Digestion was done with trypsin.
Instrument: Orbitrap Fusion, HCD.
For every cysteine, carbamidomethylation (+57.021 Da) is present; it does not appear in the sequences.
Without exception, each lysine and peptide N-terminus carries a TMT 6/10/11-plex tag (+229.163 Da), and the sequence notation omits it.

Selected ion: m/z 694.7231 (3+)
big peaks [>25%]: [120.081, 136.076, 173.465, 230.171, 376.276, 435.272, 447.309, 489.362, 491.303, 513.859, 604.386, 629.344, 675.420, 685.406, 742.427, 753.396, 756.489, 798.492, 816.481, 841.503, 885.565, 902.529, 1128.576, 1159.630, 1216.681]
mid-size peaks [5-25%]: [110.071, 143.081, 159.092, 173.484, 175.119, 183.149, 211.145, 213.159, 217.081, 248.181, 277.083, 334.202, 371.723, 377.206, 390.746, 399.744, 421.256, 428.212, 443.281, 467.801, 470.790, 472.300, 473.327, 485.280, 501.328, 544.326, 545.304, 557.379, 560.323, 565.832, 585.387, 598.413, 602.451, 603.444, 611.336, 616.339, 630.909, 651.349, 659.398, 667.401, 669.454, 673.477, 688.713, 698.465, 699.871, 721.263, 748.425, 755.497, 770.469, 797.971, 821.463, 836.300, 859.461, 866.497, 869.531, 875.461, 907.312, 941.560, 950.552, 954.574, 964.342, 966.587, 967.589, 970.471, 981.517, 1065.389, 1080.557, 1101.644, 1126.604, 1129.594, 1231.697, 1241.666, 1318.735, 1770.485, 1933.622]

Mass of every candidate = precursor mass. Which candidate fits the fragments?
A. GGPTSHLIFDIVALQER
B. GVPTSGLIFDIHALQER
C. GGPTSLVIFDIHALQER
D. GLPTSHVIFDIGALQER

It's C: GGPTSLVIFDIHALQER. b and y ions matched to peaks: 5 for A, 13 for B, 16 for C and 4 for D.

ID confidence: 99%
Marked peaks:
110.071 → immonium H
120.081 → immonium F
175.119 → y1
230.171 → whole tag
377.206 → y6^2
435.272 → IHAL internal
545.304 → y4
611.336 → b5-H2O
616.339 → y5
629.344 → b5
688.713 → prec-H2O^3
742.427 → b6
753.396 → y6
821.463 → y14^2
841.503 → b7
866.497 → y7
954.574 → b8
981.517 → y8
1101.644 → b9
1128.576 → y9
1216.681 → b10
1241.666 → y10